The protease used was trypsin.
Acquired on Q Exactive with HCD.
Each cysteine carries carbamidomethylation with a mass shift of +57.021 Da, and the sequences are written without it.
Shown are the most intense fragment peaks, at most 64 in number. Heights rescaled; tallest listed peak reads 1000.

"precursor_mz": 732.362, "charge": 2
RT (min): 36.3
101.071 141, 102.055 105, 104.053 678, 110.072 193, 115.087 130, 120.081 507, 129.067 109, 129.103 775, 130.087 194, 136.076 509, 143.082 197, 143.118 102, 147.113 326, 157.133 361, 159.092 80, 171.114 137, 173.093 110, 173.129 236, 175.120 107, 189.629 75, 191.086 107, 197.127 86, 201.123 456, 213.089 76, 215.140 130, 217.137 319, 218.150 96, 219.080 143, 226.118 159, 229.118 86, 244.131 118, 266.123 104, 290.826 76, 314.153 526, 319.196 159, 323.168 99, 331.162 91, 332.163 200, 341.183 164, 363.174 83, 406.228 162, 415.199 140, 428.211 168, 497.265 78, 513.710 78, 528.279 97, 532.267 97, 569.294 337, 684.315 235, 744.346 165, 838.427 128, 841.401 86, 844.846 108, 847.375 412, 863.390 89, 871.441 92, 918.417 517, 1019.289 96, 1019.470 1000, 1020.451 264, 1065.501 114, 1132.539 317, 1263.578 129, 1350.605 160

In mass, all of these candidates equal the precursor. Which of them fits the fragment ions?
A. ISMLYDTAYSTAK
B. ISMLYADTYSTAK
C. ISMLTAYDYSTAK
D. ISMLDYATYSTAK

Answer: C
Matched fragment ions of the b and y series: 11 for A, 11 for B, 14 for C and 11 for D.

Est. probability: 0.99
Annotation: imm(M) at 104.053 | y1-H2O at 129.103 | y1-NH3 at 130.087 | imm(Y) at 136.076 | y1 at 147.113 | internal TA at 173.093 | a2 at 173.129 | internal SM-CO at 191.086 | internal LT-H2O at 197.127 | b2 at 201.123 | internal LT at 215.140 | y2 at 218.150 | internal SM at 219.080 | b3-H2O at 314.153 | y3 at 319.196 | b3 at 332.163 | y4 at 406.228 | b5-H2O at 528.279 | y5 at 569.294 | y6 at 684.315 | y7 at 847.375 | y8 at 918.417 | y9 at 1019.470 | y10 at 1132.539 | y11 at 1263.578 | y12 at 1350.605